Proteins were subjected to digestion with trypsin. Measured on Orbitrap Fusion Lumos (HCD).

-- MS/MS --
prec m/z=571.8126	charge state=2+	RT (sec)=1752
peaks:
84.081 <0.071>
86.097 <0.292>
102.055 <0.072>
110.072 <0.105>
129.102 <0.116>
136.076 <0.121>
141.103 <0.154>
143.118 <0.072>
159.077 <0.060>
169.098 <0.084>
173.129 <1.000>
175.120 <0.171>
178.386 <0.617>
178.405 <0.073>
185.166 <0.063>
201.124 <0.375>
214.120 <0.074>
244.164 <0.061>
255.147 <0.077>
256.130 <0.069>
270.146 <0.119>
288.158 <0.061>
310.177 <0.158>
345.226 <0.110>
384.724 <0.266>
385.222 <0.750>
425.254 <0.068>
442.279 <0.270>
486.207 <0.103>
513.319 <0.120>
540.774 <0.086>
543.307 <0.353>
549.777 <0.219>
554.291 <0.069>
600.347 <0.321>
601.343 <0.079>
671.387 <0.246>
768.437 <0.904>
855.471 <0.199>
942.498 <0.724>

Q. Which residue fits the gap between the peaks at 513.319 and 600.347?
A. Taking the difference yields 87.028, in agreement with serine (S), residue mass 87.032.

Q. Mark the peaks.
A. y1 +R 175.120, y3 +IG 345.226, y4 +P 442.279, y5 +A 513.319, y6 +S 600.347, y7 +A 671.387, y8 +P 768.437, y8²⁺ 384.724, y9 +S 855.471, y10 +S 942.498, b2 +SI 201.124, b3 +S 288.158, y4-NH3 425.254, b3-H2O 270.146, a2 173.129, internal PA-CO 141.103, internal AS 159.077, internal PA 169.098, internal SPA 256.130, imm L/I 86.097

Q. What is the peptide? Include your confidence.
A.
1. SISSPASAPIGR [confident, 99%]

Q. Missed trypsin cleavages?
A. Missed cleavages: none.

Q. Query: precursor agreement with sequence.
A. m/z calculated: 571.8118. Resulting error: +1.3 ppm.